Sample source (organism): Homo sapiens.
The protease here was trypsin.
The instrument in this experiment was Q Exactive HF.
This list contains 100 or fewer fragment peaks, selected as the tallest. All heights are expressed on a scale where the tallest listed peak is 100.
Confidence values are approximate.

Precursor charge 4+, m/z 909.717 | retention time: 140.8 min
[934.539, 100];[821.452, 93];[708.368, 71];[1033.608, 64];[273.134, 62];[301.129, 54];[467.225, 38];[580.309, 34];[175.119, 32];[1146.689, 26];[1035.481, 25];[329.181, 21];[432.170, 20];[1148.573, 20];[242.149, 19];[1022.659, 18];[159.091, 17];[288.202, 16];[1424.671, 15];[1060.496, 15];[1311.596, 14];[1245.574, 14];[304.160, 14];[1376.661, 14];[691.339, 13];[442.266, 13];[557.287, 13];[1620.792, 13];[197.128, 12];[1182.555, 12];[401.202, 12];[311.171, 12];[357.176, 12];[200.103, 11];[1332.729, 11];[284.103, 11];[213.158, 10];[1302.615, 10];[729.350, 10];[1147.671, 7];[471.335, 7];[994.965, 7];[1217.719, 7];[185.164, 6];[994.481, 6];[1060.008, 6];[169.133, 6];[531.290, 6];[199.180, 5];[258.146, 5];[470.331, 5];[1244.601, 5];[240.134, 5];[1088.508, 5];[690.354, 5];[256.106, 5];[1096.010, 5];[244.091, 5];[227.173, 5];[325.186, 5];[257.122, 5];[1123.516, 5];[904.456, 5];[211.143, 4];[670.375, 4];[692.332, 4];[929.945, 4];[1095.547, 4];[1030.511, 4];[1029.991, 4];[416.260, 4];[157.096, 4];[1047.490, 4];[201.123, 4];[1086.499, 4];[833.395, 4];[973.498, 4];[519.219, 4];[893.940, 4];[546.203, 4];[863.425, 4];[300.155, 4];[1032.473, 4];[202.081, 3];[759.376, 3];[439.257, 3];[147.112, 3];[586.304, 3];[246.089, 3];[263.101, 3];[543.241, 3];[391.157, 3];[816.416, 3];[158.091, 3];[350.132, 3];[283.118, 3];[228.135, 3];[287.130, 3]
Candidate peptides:
1. NWMNSLGVNPHVNHLYADLQDALVILQLYER	0.99
Mods: none
Matched intensity: 65%
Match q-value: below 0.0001
From protein: Plastin-3 (PLS3, P13797)
Location: 405-435
Protein's organism: Homo sapiens
Neutral mass: 3634.839 Da
What each peak is:
175.12 y1
304.16 y2
467.23 y3
580.31 y4
708.37 y5
821.45 y6
934.54 y7
1033.61 y8
1146.69 y9
1217.72 y10
1332.73 y11
301.13 b2
432.17 b3
546.20 b4
1088.51 b19(2+)
1245.57 b22(2+)
158.09 y1-17
287.13 y2-17
690.35 y5-18
691.34 y5-17
283.12 b2-18
284.10 b2-17
929.95 b16-18(2+)
273.13 a2
157.10 int(GV)
185.16 int(LV-28)
199.18 int(IL-28)
201.12 int(SL)
202.08 int(NS)
213.16 int(LV)
227.17 int(IL)
240.13 int(SLG-18)
242.15 int(LQ)
244.09 int(QD)
246.09 int(MN)
258.15 int(SLG)
300.16 int(ADL)
311.17 int(VNP)
350.13 int(YAD)
357.18 int(DLQ)
159.09 Imm-W